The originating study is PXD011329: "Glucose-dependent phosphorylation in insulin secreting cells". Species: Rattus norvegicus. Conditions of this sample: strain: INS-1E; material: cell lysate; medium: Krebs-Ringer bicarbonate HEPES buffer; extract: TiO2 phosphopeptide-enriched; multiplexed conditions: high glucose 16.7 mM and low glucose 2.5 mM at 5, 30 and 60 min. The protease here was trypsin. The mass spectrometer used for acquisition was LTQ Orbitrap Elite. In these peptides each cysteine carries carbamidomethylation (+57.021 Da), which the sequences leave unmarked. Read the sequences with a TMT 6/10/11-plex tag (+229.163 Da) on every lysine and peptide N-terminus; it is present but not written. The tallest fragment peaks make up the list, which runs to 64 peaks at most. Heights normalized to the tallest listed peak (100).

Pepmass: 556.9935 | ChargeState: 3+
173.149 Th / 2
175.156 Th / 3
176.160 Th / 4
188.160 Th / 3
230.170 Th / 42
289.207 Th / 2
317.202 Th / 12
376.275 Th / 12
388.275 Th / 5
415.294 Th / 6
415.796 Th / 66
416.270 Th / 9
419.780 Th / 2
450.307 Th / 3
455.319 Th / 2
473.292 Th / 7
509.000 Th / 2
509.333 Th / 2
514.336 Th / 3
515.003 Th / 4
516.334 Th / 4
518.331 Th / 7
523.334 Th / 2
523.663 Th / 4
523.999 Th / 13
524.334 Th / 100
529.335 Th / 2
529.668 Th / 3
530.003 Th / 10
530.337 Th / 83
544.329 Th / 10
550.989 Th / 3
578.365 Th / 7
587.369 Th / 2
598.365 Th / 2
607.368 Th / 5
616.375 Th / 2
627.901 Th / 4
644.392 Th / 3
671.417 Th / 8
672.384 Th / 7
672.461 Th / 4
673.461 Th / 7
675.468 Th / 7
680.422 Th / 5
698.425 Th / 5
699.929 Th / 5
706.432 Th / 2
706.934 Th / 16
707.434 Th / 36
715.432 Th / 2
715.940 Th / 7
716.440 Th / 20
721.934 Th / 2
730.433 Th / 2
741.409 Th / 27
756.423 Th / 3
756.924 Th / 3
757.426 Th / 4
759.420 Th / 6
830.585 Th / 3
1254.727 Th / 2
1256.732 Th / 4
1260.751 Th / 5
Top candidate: SVGAQS[+79.9663]PKK (95%)
Molecular formula: C62[13C]12H129N15[15N]3O22P | Mass error: +0.4 ppm | Bond coverage: 7 of 8 | From protein: Nucleolar and coiled-body phosphoprotein 1 (Nolc1, P41777) | Taxon: Rattus norvegicus | Precursor neutral mass: 1667.959 Da
Explained peaks: {"whole tag": 230.170, "a1": 289.207, "b1": 317.202, "y1": 376.275, "a2": 388.275, "y3^2": 415.796, "b2": 416.270, "y4-H3PO4^2": 450.307, "int(PK)": 455.319, "b3": 473.292, "y5-H3PO4^2": 514.336, "a4": 516.334, "p-H3PO4^3": 524.334, "b4": 544.329, "p-H2O^3": 550.989, "y7-H3PO4^2": 578.365, "b8-H3PO4^2": 598.365, "y8-H3PO4^2": 627.901, "a5": 644.392, "b5": 672.384, "b6-H3PO4": 741.409, "y3": 830.585}